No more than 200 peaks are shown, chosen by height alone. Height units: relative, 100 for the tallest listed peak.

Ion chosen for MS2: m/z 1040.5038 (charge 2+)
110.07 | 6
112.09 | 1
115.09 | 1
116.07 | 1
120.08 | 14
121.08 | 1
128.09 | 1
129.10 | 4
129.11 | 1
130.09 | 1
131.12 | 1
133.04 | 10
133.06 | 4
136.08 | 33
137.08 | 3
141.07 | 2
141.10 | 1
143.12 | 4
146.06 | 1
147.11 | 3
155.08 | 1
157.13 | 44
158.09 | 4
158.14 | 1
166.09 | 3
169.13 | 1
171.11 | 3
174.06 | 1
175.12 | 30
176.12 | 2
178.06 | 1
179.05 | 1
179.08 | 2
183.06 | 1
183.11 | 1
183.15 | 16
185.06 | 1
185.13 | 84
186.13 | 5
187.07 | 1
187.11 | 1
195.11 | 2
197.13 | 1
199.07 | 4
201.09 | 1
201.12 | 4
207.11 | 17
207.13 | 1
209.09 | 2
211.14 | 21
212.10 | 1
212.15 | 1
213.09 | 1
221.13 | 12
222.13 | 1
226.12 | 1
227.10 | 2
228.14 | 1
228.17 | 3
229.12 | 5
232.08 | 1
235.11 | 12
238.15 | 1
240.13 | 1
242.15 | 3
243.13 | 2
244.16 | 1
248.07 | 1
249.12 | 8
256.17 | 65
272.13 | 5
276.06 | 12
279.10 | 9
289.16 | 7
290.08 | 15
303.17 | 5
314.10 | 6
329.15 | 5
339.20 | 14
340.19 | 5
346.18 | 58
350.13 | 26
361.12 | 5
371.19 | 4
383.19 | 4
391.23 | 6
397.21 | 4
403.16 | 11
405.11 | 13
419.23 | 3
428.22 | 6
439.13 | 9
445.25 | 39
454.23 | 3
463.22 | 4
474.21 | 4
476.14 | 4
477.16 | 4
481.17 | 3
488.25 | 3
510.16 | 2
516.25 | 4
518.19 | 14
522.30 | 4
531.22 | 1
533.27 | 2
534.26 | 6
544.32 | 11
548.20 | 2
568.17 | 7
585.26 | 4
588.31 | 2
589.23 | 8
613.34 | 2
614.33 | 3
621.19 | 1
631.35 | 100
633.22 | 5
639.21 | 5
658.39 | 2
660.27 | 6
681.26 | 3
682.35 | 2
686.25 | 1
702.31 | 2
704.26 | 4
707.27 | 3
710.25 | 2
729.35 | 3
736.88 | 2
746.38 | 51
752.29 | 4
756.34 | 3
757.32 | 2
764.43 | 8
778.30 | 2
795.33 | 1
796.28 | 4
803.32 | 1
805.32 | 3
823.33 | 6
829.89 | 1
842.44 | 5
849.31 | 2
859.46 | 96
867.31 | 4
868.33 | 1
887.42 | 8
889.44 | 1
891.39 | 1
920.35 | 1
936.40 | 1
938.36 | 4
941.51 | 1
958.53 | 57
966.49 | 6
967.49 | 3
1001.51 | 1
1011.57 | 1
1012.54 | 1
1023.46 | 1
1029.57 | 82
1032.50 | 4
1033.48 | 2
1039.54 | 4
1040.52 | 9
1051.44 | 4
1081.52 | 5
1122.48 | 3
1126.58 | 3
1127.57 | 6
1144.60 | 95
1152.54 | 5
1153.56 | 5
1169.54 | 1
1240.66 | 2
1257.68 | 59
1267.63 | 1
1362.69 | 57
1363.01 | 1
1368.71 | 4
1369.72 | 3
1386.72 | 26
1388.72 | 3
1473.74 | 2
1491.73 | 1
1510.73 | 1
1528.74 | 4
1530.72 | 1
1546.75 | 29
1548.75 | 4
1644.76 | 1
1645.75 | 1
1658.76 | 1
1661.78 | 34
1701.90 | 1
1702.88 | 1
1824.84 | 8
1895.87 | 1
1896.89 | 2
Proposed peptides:
1) ALAYDC(cam)ELDAVLDSVVGNR	secure, 99%
Modifications: carbamidomethylation on C6
Chemical formula: C88H142N24O32S
Error: -0.6 ppm
Matched intensity: 75%
Cleavages seen: 17 of 18
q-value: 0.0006
Residues the ladder does not order: A1-L2
Peak labels: 631.35 [y6] | 859.46 [y8] | 1144.60 [y11] | 185.13 [b2] | 1029.57 [y10] | 256.17 [b3] | 1257.68 [y12] | 346.18 [y3] | 958.53 [y9] | 746.38 [y7] | 157.13 [a2] | 445.25 [y4] | 1661.78 [y15] | 136.08 [Y immonium] | 175.12 [y1] | 1546.75 [y14] | 1386.72 [y13] | 350.13 [int(AYD)] | 207.11 [int(AY-CO)] | 290.08 [int(C(cam)E)] | 518.19 [int(DC(cam)EL)] | 405.11 [int(DC(cam)E)] | 235.11 [int(AY)] | 276.06 [int(DC(cam))] | 403.16 [int(C(cam)EL)] | 544.32 [y5] | 133.04 [C(cam) immonium] | 279.10 [int(YD)] | 439.13 [int(YDC(cam))] | 1824.84 [y16] | 289.16 [y2] | 568.17 [int(YDC(cam)E)] | 534.26 [b5] | 1127.57 [y11-NH3] | 823.33 [b7] | 428.22 [y4-NH3] | 391.23 [a4] | 842.44 [y8-NH3] | 329.15 [y3-NH3] | 186.13 [b2 isotope] | 272.13 [y2-NH3] | 229.12 [int(LD)] | 1528.74 [y14-H2O] | 516.25 [b5-H2O] | 201.12 [int(LD-CO)] | 1051.44 [b9] | 143.12 [int(AV-CO)] | 463.22 [int(LAYD)] | 1368.71 [y13-H2O] | 158.09 [y1-NH3] | 228.17 [a3] | 171.11 [int(AV)] | 419.23 [b4] | 1126.58 [y11-H2O] | 1122.48 [b10] | 614.33 [y6-NH3] | 137.08 [Y immonium isotope] | 729.35 [y7-NH3] | 805.32 [b7-H2O] | 510.16 [int(AYDC(cam))] | 613.34 [y6-H2O] | 176.12 [y1 isotope] | 243.13 [int(EL)] | 1240.66 [y12-NH3] | 1896.89 [y17 isotope] | 248.07 [int(DC(cam)-CO)] | 158.14 [a2 isotope] | 1012.54 [y10-NH3] | 1895.87 [y17] | 112.09 [R-NH3 immonium] | 936.40 [b8] | 187.07 [int(DA)] | 941.51 [y9-NH3] | 1644.76 [y15-NH3] | 187.11 [int(SV)] | 129.11 [R immonium] | 238.15 [b3-H2O]

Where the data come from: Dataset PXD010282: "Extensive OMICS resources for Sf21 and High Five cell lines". Species listed for the study: Spodoptera frugiperda and Trichoplusia ni. Conditions of this sample: strain: Sf21; material: cells; extract: tryptic peptides, high pH reversed-phase prefractionated; method: MaxQuant Andromeda peak list, HCD FTMS. Enzymatic digestion was performed using trypsin. Fragment m/z values are singly charged equivalents where a charge could be assigned, and as recorded otherwise.